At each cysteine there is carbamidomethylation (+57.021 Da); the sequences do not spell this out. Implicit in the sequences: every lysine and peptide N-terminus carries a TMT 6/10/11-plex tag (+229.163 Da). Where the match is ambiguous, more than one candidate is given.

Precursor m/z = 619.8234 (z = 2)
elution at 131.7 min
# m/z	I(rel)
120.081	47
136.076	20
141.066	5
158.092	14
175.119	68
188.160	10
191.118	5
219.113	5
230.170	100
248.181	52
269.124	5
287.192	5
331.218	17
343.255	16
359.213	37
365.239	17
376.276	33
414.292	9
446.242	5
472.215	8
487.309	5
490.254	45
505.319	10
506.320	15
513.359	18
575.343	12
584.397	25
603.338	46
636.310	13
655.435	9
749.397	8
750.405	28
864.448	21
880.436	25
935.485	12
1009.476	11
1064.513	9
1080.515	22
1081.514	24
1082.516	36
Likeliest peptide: EMIFNAER (0.99)
Calculated mass: 1237.6328 Da; Mass error: -0.4 ppm; Matched intensity: 58%; Bonds covered: 7 of 7; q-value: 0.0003; Source protein: Amyloid beta precursor like protein 2 (APLP2, Q06481); Protein's organism: Homo sapiens; Neutral mass: 1237.632 Da; Stretches of unproven order: none
Matched peaks: 175.12 (y1) | 636.31 (y5) | 749.40 (y6) | 880.44 (y7) | 359.21 (b1) | 490.25 (b2) | 603.34 (b3) | 750.41 (b4) | 864.45 (b5) | 935.49 (b6) | 158.09 (y1-NH3) | 472.22 (y4-NH3) | 331.22 (a1) | 575.34 (a3) | 446.24 (int(IFNA)) | 120.08 (imm. F) | 230.17 (cleaved tag)

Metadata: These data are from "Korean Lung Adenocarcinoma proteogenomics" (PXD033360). The biological source of the sample is Homo sapiens. Proteogenomic study of lung adenocarcinoma in never-smokers lacking EGFR and ALK alterations, integrating genome, transcriptome and TMT-based proteome and phosphoproteome of tumors and adjacent normal tissue. Tumors were classified into proliferation, immune, angiogenesis and metabolism subgroups with distinct outcomes. Each run is one high-pH fraction of a TMT 10-plex set mixing several patients' samples. Conditions of this sample: material: lung tissue; clinical group: never-smoker lung adenocarcinoma without EGFR or ALK alteration; extract: tryptic peptides, high-pH reversed-phase fraction, global proteome; fraction: 15. Cleaved with trypsin. The instrument was Q Exactive, and the fragmentation method was HCD.